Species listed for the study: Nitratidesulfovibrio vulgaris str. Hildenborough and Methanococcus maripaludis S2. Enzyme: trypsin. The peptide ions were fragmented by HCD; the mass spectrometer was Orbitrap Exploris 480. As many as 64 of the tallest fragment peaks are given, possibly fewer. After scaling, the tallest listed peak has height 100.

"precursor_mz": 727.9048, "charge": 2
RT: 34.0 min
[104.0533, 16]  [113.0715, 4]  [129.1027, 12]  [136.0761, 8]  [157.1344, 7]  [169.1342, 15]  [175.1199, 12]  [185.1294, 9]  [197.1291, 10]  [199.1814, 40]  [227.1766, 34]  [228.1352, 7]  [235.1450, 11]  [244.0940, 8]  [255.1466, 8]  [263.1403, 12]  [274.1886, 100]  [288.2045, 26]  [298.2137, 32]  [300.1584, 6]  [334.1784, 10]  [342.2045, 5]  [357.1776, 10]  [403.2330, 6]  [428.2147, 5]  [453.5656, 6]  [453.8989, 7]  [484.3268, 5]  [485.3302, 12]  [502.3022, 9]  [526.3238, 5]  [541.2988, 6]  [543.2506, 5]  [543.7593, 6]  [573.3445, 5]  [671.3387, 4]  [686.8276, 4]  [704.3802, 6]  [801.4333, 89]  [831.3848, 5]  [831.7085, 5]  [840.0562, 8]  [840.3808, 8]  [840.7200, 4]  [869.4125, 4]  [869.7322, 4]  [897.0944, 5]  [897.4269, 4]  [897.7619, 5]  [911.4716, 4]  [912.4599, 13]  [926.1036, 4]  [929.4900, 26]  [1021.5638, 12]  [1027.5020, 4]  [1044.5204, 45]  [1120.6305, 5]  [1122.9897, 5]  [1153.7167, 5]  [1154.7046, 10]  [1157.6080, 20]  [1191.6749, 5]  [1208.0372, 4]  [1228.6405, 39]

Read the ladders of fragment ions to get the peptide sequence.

Precursor m/z 727.9048 at 2+ works out to 1453.795 Da neutral mass.

y ladder, read from the C-terminal end, beginning with water plus a proton (19.018):
y1 175.1199: +156.1021 = R
y2 288.2045: +113.0846 = L/I
y3 403.2330: +115.0285 = D
y4 502.3022: +99.0692 = V
y5 573.3445: +71.0423 = A
y6 704.3802: +131.0357 = M
y7 801.4333: +97.0531 = P
y8 929.4900: +128.0567 = Q
y9 1044.5204: +115.0304 = D
y10 1157.6080: +113.0876 = L/I
y11 1228.6405: +71.0325 = A
Intact peptide (MH+) less the final y ion: 226.16 = tentatively L/I + L/I

The b series is read from the N-terminus and starts from a proton (1.007):
b2 227.1766: +226.1693 = tentatively L/I + L/I
b3 298.2137: +71.0371 = A
b5 526.3238: +228.1101 = tentatively D + L/I, or E + V, or M + P, order unknown

Together the steps give [226.1693 Da]ALDQPMAVDLR, with each open stretch written as its mass. Mass does not tell L from I, so L stands for either.

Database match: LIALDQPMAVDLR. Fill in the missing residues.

Gap 226.1693 -> LI (226.168)
The peptide's calculated mass is 1453.796 Da.

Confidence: probable, 90%
Peak identities:
  801.4333 y7+
  1044.5204 y9+
  199.1814 a2+
  1228.6405 y11+
  227.1766 b2+
  298.2137 b3+
  288.2045 y2+
  929.4900 y8+
  1157.6080 y10+
  104.0533 immonium M
  912.4599 y8-NH3+
  175.1199 y1+
  357.1776 int. LDQ
  185.1294 int. IA
  502.3022 y4+
  244.0940 int. DQ
  157.1344 int. IA-CO
  403.2330 y3+
  704.3802 y6+
  300.1584 int. ALD
  573.3445 y5+
  428.2147 int. ALDQ
  526.3238 b5+
  1027.5020 y9-NH3+